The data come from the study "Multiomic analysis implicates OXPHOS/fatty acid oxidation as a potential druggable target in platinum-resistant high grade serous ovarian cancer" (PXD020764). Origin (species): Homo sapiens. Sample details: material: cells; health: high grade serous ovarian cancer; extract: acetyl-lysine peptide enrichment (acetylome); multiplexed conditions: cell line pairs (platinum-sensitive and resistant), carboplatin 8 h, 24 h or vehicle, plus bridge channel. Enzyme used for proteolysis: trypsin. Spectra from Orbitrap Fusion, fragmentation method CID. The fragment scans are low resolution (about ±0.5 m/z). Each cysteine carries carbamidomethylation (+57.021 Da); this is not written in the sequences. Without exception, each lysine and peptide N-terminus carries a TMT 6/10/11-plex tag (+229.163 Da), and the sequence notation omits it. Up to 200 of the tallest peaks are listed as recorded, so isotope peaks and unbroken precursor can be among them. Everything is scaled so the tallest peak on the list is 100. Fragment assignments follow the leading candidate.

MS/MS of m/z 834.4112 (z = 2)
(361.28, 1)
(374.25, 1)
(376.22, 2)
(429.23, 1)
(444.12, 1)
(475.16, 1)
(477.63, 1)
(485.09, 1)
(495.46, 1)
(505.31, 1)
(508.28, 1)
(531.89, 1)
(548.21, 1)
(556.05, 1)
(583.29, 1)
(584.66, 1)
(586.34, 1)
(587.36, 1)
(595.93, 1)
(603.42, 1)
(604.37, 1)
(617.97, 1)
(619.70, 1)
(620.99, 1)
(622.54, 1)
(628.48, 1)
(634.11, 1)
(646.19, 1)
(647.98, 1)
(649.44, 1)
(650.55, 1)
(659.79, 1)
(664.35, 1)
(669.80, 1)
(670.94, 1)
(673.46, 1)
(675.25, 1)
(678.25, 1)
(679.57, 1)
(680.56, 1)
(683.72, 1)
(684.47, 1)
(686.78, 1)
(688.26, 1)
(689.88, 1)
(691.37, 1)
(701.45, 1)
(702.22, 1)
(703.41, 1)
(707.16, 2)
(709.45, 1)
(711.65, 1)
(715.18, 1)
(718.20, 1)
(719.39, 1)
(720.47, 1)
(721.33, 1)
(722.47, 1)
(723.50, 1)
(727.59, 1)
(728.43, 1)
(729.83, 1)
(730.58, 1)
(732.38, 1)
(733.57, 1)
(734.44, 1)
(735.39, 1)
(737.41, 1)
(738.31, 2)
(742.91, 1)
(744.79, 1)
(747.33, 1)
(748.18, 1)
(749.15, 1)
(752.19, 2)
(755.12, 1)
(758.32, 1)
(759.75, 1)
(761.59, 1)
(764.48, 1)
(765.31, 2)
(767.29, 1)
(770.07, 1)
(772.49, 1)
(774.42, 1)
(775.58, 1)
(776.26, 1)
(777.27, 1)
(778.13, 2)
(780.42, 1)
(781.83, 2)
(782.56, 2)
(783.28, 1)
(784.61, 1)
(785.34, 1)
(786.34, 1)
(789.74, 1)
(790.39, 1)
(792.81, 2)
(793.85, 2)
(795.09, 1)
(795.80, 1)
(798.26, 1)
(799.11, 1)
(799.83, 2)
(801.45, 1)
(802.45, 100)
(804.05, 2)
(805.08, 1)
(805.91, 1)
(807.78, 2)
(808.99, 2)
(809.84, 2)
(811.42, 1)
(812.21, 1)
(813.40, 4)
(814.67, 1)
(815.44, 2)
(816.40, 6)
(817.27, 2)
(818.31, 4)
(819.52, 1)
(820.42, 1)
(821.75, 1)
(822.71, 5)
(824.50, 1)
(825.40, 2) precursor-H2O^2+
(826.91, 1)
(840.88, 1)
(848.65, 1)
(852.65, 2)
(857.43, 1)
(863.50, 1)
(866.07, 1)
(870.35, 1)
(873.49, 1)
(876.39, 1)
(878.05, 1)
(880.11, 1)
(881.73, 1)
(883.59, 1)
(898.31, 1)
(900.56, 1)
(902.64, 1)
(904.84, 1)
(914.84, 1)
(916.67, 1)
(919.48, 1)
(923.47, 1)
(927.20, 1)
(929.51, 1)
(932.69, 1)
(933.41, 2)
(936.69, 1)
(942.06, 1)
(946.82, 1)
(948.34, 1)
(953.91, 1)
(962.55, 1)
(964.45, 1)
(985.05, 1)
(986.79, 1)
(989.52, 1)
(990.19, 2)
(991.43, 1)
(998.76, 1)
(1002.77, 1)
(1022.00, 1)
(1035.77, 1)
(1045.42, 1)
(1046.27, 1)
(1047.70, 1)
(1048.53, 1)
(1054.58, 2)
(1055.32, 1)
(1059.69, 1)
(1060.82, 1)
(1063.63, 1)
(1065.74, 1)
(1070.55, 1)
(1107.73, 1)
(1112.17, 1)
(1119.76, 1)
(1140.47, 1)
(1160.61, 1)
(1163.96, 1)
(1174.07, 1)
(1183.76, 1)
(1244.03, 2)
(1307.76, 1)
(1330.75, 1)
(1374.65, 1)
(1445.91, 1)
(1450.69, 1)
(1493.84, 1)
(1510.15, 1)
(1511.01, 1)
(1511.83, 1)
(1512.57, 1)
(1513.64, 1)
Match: M[Oxidation]MLMSTATAFYR [long shot]; else MM[Oxidation]LMSTATAFYR [long shot]; else MMLM[Oxidation]STATAFYR [long shot]
Localization is not certain.
Measured neutral mass: 1666.808 Da